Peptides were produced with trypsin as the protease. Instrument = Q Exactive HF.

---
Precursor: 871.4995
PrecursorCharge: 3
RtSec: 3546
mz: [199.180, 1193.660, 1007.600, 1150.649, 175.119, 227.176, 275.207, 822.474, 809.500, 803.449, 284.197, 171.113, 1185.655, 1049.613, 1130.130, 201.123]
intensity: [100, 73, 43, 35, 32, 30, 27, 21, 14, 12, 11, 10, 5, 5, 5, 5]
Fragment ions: 275.21 y2 +KK; 822.47 y7; 1150.65 y10 +TNL; 803.45 y15++; 1193.66 y23++; 227.18 b2 +LI; 284.20 b3 +G; 809.50 b8; 1007.60 b10 +PT; 199.18 a2; 171.11 internal-IG; 201.12 internal-SL
Matches:
- LIGAAQRVPTPTGSLTNLYAVVDKK [fairly confident, 90%]
Modifications: none | Elemental formula: C117H198N32O35 | Precursor mass error: +2.7 ppm | Bonds covered: 7 of 24 | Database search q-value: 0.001 | Neutral mass: 2611.477 Da | Order not shown by the fragments: A4-V8, P9-T10, P11-L15, T16-L18, Y19-D23